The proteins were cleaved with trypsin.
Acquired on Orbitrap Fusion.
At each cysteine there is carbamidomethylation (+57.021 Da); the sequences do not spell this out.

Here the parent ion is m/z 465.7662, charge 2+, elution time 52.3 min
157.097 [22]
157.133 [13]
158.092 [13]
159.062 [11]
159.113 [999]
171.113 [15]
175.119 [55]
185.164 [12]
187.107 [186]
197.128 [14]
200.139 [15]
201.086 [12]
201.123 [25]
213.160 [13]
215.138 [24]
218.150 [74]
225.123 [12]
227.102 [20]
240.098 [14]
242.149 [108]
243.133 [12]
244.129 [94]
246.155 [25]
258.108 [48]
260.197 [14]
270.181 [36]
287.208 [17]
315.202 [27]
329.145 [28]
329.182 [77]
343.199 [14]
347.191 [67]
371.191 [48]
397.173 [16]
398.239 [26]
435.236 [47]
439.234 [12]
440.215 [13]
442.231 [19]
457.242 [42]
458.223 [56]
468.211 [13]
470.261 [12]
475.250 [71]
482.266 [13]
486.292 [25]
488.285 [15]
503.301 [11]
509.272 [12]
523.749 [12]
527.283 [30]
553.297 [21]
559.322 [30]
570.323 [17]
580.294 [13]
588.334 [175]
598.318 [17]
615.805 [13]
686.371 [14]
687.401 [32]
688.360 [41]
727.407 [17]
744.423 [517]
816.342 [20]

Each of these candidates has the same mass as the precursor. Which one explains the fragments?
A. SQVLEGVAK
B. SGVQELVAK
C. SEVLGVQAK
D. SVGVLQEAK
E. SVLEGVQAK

D, which is SVGVLQEAK.

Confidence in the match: 0.99
Matched peaks:
m/z 157.10: internal VG
m/z 159.11: a2
m/z 185.16: internal VL-CO
m/z 187.11: b2
m/z 200.14: y2-H2O
m/z 201.09: internal EA
m/z 201.12: y2-NH3
m/z 213.16: internal VL
m/z 218.15: y2
m/z 240.10: internal QE-H2O
m/z 244.13: b3
m/z 258.11: internal QE
m/z 270.18: internal GVL
m/z 315.20: a4
m/z 329.15: internal QEA
m/z 329.18: y3-H2O
m/z 343.20: b4
m/z 347.19: y3
m/z 398.24: internal GVLQ
m/z 457.24: y4-H2O
m/z 458.22: y4-NH3
m/z 470.26: internal VLQE
m/z 475.25: y4
m/z 570.32: y5-H2O
m/z 588.33: y5
m/z 687.40: y6
m/z 744.42: y7
Apparently also in the isolation window: AAVEALEAR, 2+, precursor 465.25. Ions: y1 175.12, b3 242.15, y2 246.16, b4 371.19, b5 442.23, y4 488.29, y5 559.32, y6 688.36